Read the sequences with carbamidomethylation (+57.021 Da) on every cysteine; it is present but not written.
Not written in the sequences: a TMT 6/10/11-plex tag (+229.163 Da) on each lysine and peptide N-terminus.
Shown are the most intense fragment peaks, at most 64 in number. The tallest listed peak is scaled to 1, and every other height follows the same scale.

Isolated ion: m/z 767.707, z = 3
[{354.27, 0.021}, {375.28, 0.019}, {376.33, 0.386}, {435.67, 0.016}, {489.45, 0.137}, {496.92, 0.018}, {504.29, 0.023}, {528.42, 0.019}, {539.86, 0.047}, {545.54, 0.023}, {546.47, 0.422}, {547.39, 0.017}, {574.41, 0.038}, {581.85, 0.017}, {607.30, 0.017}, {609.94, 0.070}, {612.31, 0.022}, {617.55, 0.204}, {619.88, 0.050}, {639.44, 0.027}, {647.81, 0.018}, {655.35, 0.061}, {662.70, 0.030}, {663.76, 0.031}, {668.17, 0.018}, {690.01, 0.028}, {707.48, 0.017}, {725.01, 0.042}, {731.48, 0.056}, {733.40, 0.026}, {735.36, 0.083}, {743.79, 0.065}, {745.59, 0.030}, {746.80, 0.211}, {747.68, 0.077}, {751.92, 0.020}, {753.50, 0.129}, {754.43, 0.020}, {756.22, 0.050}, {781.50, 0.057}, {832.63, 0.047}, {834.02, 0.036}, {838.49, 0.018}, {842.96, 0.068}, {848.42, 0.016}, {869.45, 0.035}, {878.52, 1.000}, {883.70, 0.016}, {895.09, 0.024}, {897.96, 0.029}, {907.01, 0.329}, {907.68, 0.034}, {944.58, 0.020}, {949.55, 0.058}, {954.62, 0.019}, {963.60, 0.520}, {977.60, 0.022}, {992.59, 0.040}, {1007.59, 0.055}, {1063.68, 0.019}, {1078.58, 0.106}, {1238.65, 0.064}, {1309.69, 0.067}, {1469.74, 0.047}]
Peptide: LYCDPEACACSQAGIK
ID confidence: 99%
Chemical formula: C91[13C]8H159N23[15N]2O31S3
Monoisotopic mass: 2300.1005 Da
Intensity explained: 75%
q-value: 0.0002
Protein match: Cysteine/serine-rich nuclear protein 2 (CSRNP2, Q9H175)
Protein positions: 219-234
Taxon: Homo sapiens
Observed mass: 2300.099 Da
Peak assignments:
[{354.27, 0.021} ?, {375.28, 0.019} ?, {376.33, 0.386} y1, {435.67, 0.016} ?, {489.45, 0.137} y2, {496.92, 0.018} ?, {504.29, 0.023} ?, {528.42, 0.019} ?, {539.86, 0.047} ?, {545.54, 0.023} ?, {546.47, 0.422} y3, {547.39, 0.017} y3 isotope, {574.41, 0.038} ?, {581.85, 0.017} ?, {607.30, 0.017} ?, {609.94, 0.070} ?, {612.31, 0.022} y9²⁺, {617.55, 0.204} y4, {619.88, 0.050} b8²⁺, {639.44, 0.027} ?, {647.81, 0.018} ?, {655.35, 0.061} b9²⁺, {662.70, 0.030} ?, {663.76, 0.031} ?, {668.17, 0.018} ?, {690.01, 0.028} ?, {707.48, 0.017} ?, {725.01, 0.042} ?, {731.48, 0.056} ?, {733.40, 0.026} ?, {735.36, 0.083} b10²⁺, {743.79, 0.065} ?, {745.59, 0.030} y5, {746.80, 0.211} ?, {747.68, 0.077} ?, {751.92, 0.020} ?, {753.50, 0.129} a4, {754.43, 0.020} ?, {756.22, 0.050} ?, {781.50, 0.057} b4, {832.63, 0.047} y6, {834.02, 0.036} b12-H2O²⁺, {838.49, 0.018} ?, {842.96, 0.068} b12²⁺, {848.42, 0.016} ?, {869.45, 0.035} b13-H2O²⁺, {878.52, 1.000} b5 or b13²⁺, {883.70, 0.016} ?, {895.09, 0.024} ?, {897.96, 0.029} ?, {907.01, 0.329} b14²⁺, {907.68, 0.034} ?, {944.58, 0.020} ?, {949.55, 0.058} ?, {954.62, 0.019} ?, {963.60, 0.520} b15²⁺, {977.60, 0.022} ?, {992.59, 0.040} y7, {1007.59, 0.055} b6, {1063.68, 0.019} y8, {1078.58, 0.106} b7, {1238.65, 0.064} b8, {1309.69, 0.067} b9, {1469.74, 0.047} b10]

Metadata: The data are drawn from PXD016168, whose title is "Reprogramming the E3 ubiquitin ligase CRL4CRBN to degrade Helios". The sample analysed here came from Homo sapiens. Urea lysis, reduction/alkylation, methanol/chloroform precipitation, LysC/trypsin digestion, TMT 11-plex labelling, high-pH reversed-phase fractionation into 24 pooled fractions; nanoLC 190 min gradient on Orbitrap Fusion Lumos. Sample details: run type: fraction series; strain: Jurkat; material: cells; health: T-cell acute lymphoblastic leukemia cell line; time: 4 hours; tmt channels: vehicle (DMSO) x3, ALV1 1 µM, ALV2 1 µM; fraction: 18. Digestion was done with trypsin. Fragment spectra were generated by CID and measured on Orbitrap Fusion Lumos. Fragments were measured at unit resolution, so match them within 0.5 m/z.